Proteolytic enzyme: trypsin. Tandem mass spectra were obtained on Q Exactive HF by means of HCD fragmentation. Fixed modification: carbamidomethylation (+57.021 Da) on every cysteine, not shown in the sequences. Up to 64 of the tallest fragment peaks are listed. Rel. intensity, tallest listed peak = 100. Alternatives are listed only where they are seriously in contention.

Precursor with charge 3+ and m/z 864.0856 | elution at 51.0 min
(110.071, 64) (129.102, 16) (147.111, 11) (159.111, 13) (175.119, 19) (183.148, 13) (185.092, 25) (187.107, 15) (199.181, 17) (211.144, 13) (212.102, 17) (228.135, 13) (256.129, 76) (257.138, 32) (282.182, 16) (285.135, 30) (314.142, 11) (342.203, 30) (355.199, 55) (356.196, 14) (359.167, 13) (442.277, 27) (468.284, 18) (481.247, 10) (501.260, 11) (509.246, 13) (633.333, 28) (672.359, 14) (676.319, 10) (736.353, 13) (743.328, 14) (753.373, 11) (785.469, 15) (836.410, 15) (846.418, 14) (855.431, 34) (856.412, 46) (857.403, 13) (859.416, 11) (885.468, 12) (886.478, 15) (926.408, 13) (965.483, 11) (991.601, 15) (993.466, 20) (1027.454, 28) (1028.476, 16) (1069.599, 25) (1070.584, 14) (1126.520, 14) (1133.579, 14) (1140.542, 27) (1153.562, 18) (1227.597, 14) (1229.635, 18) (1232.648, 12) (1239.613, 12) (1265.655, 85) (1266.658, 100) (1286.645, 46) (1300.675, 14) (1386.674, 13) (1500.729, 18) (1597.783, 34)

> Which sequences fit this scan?
  HFCGGALIHPNFVLTAASCFQSR (confidence 0.99)

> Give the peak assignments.
* 110.071 = immonium H
* 856.412 = b_8
* 1597.783 = y_14
* 257.138 = a_2
* 285.135 = b_2
* 1027.454 = y_9
* 1140.542 = y_10
* 993.466 = b_9
* 175.119 = y_1
* 1500.729 = y_13
* 1153.562 = y_21(2+)
* 743.328 = b_7
* 926.408 = y_8
* 1386.674 = y_12
* 1239.613 = y_11
* 859.416 = y_15-NH3(2+)
* 676.319 = b_12(2+)

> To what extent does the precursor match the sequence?
The expected m/z is 864.0862, making the error -0.8 ppm.

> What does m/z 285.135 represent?
m/z 285.135 = b_2; the first 2 residues (HF), charge 1+.

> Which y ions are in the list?
y1, y8, y9, y10, y11, y12, y13, y14 and y21.

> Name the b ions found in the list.
b2, b7, b8, b9 and b12.